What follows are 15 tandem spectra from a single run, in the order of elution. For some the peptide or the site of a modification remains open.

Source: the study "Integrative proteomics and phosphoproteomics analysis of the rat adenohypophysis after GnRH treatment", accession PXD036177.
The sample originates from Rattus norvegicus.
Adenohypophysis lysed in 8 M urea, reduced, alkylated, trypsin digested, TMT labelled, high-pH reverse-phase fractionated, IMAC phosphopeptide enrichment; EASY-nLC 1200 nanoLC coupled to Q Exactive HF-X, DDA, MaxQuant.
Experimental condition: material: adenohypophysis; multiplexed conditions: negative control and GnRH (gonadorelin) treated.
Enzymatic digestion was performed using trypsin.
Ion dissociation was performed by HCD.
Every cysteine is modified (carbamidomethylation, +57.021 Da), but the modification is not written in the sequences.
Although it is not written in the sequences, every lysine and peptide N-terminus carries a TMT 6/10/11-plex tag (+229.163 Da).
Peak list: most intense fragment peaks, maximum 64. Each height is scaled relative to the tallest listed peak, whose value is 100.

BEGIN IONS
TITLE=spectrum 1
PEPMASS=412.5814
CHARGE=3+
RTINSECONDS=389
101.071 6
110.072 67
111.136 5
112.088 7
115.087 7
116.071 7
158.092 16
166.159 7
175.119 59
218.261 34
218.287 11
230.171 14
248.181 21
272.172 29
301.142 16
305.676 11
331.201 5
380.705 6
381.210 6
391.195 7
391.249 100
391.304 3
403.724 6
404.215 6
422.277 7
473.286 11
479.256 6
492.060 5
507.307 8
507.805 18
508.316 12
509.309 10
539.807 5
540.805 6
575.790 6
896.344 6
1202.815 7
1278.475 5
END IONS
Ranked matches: no reliable match

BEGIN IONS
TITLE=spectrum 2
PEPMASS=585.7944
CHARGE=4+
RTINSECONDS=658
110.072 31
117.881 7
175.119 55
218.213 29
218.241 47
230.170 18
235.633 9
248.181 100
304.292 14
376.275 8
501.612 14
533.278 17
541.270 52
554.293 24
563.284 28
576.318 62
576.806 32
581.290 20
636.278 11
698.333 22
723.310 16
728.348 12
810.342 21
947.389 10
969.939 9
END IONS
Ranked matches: none found

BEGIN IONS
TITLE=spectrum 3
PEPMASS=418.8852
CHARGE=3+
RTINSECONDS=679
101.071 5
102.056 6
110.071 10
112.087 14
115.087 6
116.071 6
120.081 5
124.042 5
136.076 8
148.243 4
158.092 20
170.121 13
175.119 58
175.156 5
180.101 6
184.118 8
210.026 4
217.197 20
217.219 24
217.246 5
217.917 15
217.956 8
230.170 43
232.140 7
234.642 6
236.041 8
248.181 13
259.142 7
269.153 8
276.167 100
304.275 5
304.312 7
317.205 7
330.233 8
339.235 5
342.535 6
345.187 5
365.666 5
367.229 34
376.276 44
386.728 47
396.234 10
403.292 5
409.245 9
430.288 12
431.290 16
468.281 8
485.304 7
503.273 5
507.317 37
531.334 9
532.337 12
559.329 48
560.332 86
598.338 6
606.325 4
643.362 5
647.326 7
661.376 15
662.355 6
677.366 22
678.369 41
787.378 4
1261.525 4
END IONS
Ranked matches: no confident match

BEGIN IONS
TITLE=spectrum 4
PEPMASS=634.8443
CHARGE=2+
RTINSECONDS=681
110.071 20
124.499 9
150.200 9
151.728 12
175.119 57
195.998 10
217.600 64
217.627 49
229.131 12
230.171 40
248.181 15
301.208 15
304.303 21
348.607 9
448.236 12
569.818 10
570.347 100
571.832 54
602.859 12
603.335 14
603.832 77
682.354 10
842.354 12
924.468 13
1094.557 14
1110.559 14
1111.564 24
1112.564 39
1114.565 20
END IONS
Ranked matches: no peptide assigned

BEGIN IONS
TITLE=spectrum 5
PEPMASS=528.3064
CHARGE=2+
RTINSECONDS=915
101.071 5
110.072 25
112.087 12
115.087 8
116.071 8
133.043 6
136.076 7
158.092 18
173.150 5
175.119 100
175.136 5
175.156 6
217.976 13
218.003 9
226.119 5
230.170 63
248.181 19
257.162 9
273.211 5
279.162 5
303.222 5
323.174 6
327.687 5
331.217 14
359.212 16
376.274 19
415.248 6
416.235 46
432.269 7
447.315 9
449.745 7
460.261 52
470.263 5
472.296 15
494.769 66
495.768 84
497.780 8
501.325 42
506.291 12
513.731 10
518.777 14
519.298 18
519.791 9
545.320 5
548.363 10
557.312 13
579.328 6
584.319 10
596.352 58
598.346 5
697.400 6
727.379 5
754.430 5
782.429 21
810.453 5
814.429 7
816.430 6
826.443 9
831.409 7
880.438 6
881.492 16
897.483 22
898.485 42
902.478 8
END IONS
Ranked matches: {"TEPPQVR": "60%"}
Assigned peaks: 175.119 [y1], 230.170 [whole tag], 596.352 [y5], 460.261 [b2], 782.429 [b5], 158.092 [y1-NH3], 519.298 [parent-H2O^2+], 881.492 [b6], 331.217 [b1], 557.312 [b3], 112.087 [immonium R-NH3], 519.791 [parent-NH3^2+], 257.162 [y2-NH3], 432.269 [a2], 579.328 [y5-NH3], 323.174 [internal-PPQ], 754.430 [a5], 303.222 [a1], 101.071 [immonium Q]

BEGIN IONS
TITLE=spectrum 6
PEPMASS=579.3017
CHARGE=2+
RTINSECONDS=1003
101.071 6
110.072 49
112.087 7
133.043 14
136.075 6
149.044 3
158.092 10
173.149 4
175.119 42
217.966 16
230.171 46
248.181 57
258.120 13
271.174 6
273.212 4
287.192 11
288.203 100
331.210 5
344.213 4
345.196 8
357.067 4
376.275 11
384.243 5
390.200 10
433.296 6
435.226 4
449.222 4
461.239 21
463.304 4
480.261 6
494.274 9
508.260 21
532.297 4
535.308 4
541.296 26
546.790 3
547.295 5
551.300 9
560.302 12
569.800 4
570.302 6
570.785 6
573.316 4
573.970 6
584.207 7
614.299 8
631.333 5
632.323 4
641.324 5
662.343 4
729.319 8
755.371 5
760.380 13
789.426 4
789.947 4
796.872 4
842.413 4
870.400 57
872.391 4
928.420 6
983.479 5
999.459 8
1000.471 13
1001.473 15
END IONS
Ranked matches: {"GPPCNDLR": "70%"}
Assigned peaks: 288.203 [y2], 870.400 [b6], 230.171 [whole tag], 175.119 [y1], 133.043 [immonium C(cam)], 287.192 [b1], 158.092 [y1-NH3], 112.087 [immonium R-NH3], 570.785 [parent-NH3^2+], 271.174 [y2-NH3], 641.324 [b4], 983.479 [b7], 755.371 [b5], 384.243 [b2]

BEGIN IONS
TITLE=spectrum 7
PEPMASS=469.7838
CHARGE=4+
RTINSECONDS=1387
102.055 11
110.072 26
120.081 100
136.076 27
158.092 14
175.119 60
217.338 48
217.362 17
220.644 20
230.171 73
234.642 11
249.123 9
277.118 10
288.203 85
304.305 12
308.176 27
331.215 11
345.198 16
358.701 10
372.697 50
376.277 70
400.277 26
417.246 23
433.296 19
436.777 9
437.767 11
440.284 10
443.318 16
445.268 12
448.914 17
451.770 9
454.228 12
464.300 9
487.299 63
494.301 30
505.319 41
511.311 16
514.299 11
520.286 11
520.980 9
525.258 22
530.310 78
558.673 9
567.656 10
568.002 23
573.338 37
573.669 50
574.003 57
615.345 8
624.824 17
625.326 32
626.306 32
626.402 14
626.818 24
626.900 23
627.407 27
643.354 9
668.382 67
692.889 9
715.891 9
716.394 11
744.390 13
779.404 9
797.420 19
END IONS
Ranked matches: {"DGKLDKDEIR": "70%"}
Assigned peaks: 288.203 [y2], 530.310 [b8^3+], 230.171 [whole tag], 487.299 [b7^3+], 175.119 [y1], 494.301 [b5^2+], 417.246 [y3], 568.002 [b9^3+], 345.198 [b1], 511.311 [y9^3+], 158.092 [y1-NH3], 445.268 [y5^2+], 102.055 [immonium E]

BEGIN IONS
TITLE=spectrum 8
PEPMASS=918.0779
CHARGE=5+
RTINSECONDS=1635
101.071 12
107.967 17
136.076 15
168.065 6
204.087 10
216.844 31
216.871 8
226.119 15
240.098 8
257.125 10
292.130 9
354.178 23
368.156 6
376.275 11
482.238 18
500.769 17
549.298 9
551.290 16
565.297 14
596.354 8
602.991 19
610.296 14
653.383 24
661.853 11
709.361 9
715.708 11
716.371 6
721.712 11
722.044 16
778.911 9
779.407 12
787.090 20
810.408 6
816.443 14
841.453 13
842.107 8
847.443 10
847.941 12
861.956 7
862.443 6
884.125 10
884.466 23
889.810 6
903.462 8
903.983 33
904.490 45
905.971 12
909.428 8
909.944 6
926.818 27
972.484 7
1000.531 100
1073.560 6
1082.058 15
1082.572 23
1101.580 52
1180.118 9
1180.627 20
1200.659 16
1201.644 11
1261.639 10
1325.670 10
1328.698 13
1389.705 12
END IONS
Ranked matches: unassigned

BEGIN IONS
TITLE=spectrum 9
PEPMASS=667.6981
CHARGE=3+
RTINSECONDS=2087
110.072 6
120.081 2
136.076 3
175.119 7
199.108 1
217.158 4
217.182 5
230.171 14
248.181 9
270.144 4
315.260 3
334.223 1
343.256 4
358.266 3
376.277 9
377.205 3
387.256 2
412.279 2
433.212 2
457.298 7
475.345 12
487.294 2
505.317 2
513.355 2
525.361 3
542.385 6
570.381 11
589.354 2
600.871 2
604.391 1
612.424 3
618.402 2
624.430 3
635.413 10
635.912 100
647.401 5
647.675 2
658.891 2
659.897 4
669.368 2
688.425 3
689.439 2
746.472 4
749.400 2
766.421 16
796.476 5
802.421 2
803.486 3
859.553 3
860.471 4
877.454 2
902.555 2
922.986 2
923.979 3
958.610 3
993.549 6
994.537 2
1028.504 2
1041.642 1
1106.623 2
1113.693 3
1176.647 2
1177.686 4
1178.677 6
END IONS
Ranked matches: none found

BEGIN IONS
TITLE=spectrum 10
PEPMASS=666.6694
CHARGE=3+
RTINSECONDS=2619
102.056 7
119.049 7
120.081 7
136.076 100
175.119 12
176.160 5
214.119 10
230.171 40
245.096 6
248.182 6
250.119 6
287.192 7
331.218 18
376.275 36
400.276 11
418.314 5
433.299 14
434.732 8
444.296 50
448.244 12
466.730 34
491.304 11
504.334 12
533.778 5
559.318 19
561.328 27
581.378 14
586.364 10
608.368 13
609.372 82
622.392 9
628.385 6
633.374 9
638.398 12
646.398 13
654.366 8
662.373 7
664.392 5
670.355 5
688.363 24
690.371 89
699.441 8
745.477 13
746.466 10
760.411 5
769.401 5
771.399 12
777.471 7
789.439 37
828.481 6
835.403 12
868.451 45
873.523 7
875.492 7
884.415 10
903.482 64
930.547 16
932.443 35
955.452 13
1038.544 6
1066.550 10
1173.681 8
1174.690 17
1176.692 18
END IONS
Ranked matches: no peptide assigned

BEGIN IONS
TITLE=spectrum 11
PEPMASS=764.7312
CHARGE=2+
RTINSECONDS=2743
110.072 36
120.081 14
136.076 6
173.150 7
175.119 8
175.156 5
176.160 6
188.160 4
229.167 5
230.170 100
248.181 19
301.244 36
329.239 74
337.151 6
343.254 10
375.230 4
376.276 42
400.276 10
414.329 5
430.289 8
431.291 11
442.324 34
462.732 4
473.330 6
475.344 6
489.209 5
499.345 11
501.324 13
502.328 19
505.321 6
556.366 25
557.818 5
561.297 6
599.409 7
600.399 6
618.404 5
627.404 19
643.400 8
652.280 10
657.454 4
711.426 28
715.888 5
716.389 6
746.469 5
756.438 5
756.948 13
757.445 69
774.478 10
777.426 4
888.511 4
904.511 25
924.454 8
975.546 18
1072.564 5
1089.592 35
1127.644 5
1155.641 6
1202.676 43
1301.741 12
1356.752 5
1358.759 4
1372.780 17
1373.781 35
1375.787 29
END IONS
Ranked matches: none found

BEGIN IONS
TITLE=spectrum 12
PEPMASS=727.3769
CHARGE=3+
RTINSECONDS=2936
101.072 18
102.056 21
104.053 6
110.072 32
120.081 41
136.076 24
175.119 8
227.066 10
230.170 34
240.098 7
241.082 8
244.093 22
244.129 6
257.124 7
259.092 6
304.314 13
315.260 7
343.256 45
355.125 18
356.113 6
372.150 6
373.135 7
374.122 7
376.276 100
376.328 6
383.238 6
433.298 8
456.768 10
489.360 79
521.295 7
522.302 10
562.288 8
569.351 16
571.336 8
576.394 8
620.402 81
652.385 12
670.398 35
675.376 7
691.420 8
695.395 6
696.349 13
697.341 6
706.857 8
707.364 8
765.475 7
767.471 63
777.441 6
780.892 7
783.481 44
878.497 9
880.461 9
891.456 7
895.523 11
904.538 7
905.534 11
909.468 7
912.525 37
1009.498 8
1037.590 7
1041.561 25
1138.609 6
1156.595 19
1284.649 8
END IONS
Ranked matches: {"SNMIFSYVEAIGTPEHR": "35%"}
Assigned peaks: 120.081 [immonium F], 230.170 [whole tag], 110.072 [immonium H], 136.076 [immonium Y], 102.056 [immonium E], 696.349 [y6], 880.461 [y8], 1009.498 [y9], 175.119 [y1], 562.288 [b3], 891.456 [b6-H2O], 909.468 [b6], 675.376 [b4], 104.053 [immonium M]
Probable second peptide in the scan: IPETLEEDQQFMLK, charge 3, m/z 727.06; its peaks: 376.276 [y1], 489.360 [y2], 569.351 [b3], 620.402 [y3], 670.398 [b4], 767.471 [y4], 783.481 [b5], 912.525 [b6], 1138.609 [y7], 1156.595 [b8], 1284.649 [b9]

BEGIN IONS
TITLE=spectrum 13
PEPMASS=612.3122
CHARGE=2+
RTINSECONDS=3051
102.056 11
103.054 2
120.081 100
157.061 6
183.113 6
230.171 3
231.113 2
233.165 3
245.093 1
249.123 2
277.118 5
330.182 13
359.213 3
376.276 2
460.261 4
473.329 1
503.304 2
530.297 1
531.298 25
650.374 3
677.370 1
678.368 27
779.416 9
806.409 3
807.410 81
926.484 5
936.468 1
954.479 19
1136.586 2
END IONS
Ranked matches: none found

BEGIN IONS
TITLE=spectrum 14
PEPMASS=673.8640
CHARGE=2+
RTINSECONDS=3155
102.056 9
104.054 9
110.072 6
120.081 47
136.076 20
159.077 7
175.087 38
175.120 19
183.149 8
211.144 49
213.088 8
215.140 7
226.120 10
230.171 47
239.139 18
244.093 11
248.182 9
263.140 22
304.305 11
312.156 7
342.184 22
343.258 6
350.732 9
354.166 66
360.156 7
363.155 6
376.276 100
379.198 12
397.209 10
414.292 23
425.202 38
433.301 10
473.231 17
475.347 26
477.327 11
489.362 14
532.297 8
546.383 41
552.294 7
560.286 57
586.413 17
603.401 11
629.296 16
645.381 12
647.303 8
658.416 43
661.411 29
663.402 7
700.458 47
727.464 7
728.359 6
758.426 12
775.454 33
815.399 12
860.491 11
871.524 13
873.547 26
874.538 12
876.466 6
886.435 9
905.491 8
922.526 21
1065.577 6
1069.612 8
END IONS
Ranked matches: unassigned

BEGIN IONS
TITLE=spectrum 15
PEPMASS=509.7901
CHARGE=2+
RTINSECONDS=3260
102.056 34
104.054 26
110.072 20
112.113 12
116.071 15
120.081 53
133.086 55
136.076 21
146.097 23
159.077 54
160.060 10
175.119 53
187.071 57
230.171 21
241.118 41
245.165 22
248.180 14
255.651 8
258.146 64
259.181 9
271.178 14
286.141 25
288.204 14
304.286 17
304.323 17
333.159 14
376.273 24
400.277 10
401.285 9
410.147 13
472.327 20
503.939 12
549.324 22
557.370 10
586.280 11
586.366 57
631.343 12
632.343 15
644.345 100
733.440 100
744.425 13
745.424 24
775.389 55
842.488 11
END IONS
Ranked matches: no peptide assigned